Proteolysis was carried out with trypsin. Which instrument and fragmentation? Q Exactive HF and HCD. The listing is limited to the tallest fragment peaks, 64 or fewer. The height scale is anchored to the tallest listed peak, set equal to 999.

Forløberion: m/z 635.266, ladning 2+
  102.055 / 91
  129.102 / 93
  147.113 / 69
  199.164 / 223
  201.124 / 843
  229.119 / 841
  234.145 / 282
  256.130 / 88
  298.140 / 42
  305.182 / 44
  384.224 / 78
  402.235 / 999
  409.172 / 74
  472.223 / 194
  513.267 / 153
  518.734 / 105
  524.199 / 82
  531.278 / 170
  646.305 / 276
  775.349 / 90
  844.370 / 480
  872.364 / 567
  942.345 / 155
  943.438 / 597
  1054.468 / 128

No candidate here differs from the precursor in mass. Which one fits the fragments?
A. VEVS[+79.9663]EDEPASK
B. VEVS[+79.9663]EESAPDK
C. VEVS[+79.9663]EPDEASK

A; VEVS[+79.9663]EDEPASK.

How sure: 99%
Fragment annotation: 402.235: y4, 201.124: a2, 229.119: b2, 943.438: y9-H3PO4, 844.370: y8-H3PO4, 234.145: y2, 646.305: y6, 472.223: y9-H3PO4++, 531.278: y5, 942.345: y8, 513.267: y5-H2O, 129.102: y1-H2O, 102.055: E immonium, 775.349: y7, 256.130: internal PAS, 384.224: y4-H2O, 147.113: y1, 305.182: y3, 298.140: internal EPA